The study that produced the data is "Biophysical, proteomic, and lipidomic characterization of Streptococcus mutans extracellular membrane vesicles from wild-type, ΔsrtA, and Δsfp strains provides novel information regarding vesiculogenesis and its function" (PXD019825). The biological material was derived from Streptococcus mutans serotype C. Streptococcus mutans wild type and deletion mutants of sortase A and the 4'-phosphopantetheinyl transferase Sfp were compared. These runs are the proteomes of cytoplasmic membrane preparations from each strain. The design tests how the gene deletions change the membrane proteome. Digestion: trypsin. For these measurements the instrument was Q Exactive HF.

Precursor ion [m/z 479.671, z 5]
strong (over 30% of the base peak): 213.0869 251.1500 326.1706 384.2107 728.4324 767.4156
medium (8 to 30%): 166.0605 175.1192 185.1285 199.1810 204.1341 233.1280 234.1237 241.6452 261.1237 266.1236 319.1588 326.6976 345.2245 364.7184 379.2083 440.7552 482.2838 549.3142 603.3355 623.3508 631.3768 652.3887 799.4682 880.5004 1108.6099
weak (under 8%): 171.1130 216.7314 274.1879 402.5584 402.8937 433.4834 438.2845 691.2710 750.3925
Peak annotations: 175.1192 [y1 +R]; 274.1879 [y2 +V]; 345.2245 [y3 +A]; 482.2838 [y4 +H]; 241.6452 [y4^2]; 652.3887 [y6 +GI]; 326.6976 [y6^2]; 767.4156 [y7 +N(deam)]; 384.2107 [y7^2]; 880.5004 [y8 +I]; 440.7552 [y8^2]; 1108.6099 [y10 +DL]; 603.3355 [y11^2 +P]; 402.5584 [y11^3]; 171.1130 [b2 +GL]; 549.3142 [b5 +IHQ]; 750.3925 [y7-NH3]; 213.0869 [PD internal]; 251.1500 [IH internal]; 266.1236 [HQ internal]; 326.1706 [LPD internal]; 379.2083 [IHQ internal]; 402.8937 [y11^3+i]
Proposed sequence: GLIHQPNTSKLPDLIN(deam)GIHAVR
Assignment confidence: 99%
Elemental formula: C106H176N32O31
Bonds covered: 11 of 21
Species: Streptococcus mutans
Observed mass: 2393.319 Da
Order not fixed by the main ion series: G1-L2, I3-Q5, P6-L11, D13-L14, G17-I18